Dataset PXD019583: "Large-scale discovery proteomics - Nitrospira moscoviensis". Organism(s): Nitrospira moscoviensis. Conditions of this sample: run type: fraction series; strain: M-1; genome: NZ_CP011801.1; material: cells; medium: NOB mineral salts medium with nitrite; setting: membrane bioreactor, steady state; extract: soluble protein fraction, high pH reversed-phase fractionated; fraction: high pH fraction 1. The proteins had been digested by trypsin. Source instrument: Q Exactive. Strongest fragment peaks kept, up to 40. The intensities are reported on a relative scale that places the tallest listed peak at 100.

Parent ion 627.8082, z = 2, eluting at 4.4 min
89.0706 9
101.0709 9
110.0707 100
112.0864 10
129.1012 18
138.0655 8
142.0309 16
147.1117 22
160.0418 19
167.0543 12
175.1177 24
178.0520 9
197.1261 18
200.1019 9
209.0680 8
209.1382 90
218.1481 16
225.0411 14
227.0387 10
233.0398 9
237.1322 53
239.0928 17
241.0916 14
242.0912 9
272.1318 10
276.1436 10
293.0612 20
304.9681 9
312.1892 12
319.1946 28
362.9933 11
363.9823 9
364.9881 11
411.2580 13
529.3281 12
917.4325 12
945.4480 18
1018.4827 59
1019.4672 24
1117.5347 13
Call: HVTGSQGEAVNR
Assignment confidence: 90%
Runners-up: none close
Mods: none; Chemical formula: C50H83N19O19; Calculated monoisotopic mass: 1253.6113 Da; Precursor mass error: -7.5 ppm; Share of listed intensity explained: 46%; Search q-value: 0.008; From protein: Putative membrane protein (NITMOv2_3347, A0A0K2GFV9)
Annotated peaks:
175.1177,y1
917.4325,y9
1018.4827,y10
237.1322,b2
272.1318,y2-NH3
209.1382,a2
101.0709,imm Q
110.0707,imm H
112.0864,imm R-NH3